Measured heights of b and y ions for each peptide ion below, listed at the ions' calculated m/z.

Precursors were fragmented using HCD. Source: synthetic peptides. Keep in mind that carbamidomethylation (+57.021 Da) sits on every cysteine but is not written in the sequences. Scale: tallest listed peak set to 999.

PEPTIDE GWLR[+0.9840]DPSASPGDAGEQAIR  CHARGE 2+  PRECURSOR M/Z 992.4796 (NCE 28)
1355.655/999 "y14"
1013.501/789 "y10"
244.108/689 "b2"
1100.533/420 "y11"
1470.682/320 "y15"
357.192/280 "b3"
744.400/280 "y7"
678.331/210 "y14^2"
971.458/200 "b9"
586.289/130 "y12^2"
1171.570/110 "y12"
1258.602/100 "y13"
487.299/70 "y4"
629.304/70 "b5"
673.363/70 "y6"
175.119/60 "y1"
288.203/40 "y2"
359.240/40 "y3"
735.845/40 "y15^2"
814.387/40 "y16^2"
916.448/40 "y9"
507.254/30 "y10^2"
859.427/30 "y8"
884.426/30 "b8"
514.277/20 "b4"
1627.767/20 "y16"

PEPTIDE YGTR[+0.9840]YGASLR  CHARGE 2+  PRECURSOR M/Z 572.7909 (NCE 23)
666.357/999 "y6"
503.294/589 "y5"
462.749/230 "y8^2"
322.140/160 "b3"
221.092/110 "b2"
479.225/110 "b4"
823.442/110 "y7"
375.235/100 "y3"
446.272/70 "y4"
981.511/70 "y9"
491.259/60 "y9^2"
175.119/50 "y1"
412.225/50 "y7^2"
924.490/50 "y8"
642.288/40 "b5"
288.203/30 "y2"
333.682/10 "y6^2"

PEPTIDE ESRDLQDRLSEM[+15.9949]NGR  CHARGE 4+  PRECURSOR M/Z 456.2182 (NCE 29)
346.183/999 "y3"
665.323/709 "b11^2"
547.256/659 "y9^2"
232.140/509 "y2"
601.294/360 "b5"
611.286/350 "y10^2"
600.802/270 "b10^2"
493.219/240 "y4"
564.941/170 "y14^3"
488.210/150 "b4"
175.119/140 "y1"
489.743/110 "y8^2"
247.113/100 "y4^2"
535.930/90 "y13^3"
557.286/90 "b9^2"
217.082/30 "b2"
500.744/30 "b8^2"
738.841/30 "b12^2"
822.377/30 "y7"

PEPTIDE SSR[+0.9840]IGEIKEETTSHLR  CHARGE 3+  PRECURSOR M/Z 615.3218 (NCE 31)
700.362/999 "y12^2"
756.904/749 "y13^2"
607.330/200 "y10^2"
972.474/200 "y8"
332.156/180 "b3"
550.788/150 "y9^2"
714.389/130 "y6"
175.071/120 "b2"
843.432/110 "y7"
613.342/100 "y5"
512.294/70 "y4"
1100.569/70 "y9"
175.119/50 "y1"
671.852/50 "y11^2"
425.262/40 "y3"
835.447/40 "y14^2"
288.203/30 "y2"
307.174/20 "y5^2"
357.698/20 "y6^2"
445.241/20 "b4"
486.741/20 "y8^2"

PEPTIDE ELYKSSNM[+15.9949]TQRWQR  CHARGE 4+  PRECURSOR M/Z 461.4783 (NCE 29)
655.307/999 "y10^2"
437.736/519 "y6^2"
387.212/509 "y5^2"
534.260/500 "y12^3"
479.905/320 "y11^3"
568.275/290 "y8^2"
511.253/270 "y7^2"
292.160/210 "y6^3"
719.354/200 "y11^2"
611.791/150 "y9^2"
175.119/120 "y1"
323.183/100 "y4^2"
303.178/30 "y2"
437.207/30 "y10^3"

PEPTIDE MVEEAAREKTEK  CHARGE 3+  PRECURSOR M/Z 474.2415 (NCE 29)
595.804/999 "y10^2"
645.338/629 "y11^2"
231.116/100 "b2"
531.283/100 "y9^2"
466.762/40 "y8^2"
147.113/30 "y1"
377.203/20 "y3"
522.761/20 "b9^2"
1044.514/20 "b9"
276.155/10 "y2"

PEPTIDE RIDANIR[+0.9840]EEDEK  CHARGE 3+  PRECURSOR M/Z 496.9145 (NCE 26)
570.299/999 "b5"
649.268/749 "y5"
683.383/300 "b6"
276.155/170 "y2"
456.257/170 "b4"
520.225/140 "y4"
385.219/100 "b3"
806.353/90 "y6"
460.222/60 "y7^2"
391.182/50 "y3"
607.294/50 "b10^2"
147.113/40 "y1"
285.653/40 "b5^2"
270.192/20 "b2"
325.137/20 "y5^2"
342.195/20 "b6^2"
403.680/20 "y6^2"
840.469/10 "b7"
919.437/10 "y7"

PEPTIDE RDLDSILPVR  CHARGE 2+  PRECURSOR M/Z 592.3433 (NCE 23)
500.246/999 "b4"
684.440/989 "y6"
371.240/789 "y3"
484.324/380 "y4"
175.119/340 "y1"
813.446/290 "b7"
1009.568/290 "b9"
597.408/190 "y5"
912.551/160 "y8"
799.467/70 "y7"
272.135/50 "b2"

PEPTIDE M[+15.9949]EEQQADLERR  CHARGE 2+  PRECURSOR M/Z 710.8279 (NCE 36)
175.119/999 "y1"
573.347/809 "y4"
572.789/779 "y9^2"
331.220/689 "y2"
508.268/529 "y8^2"
637.310/380 "y10^2"
277.085/310 "b2"
406.128/280 "b3"
444.238/110 "y7^2"
759.411/110 "y6"
688.374/100 "y5"
534.186/90 "b4"
887.469/60 "y7"
380.209/50 "y6^2"
460.263/50 "y3"
848.309/40 "b7"
1144.571/40 "y9"
344.690/30 "y5^2"
733.282/30 "b6"
1015.528/30 "y8"
1246.537/30 "b10"
662.245/20 "b5"

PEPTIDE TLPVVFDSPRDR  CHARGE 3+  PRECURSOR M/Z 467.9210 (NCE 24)
594.312/999 "y10^2"
496.251/271 "y8^2"
215.139/136 "b2"
545.786/99 "y9^2"
315.670/86 "y5^2"
446.717/49 "y7^2"
175.119/25 "y1"
630.332/25 "y5"

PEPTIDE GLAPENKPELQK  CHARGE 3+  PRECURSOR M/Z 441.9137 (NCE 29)
541.796/999 "y9^2"
171.113/549 "b2"
577.314/430 "y10^2"
614.351/270 "y5"
856.489/140 "y7"
242.150/110 "b3"
147.113/90 "y1"
985.531/90 "y8"
493.269/80 "y8^2"
428.748/60 "y7^2"
388.255/50 "y3"
742.446/40 "y6"
936.479/40 "b9"
275.171/30 "y2"
468.245/30 "b5"
468.743/30 "b9^2"
307.679/20 "y5^2"
517.298/20 "y4"
710.383/10 "b7"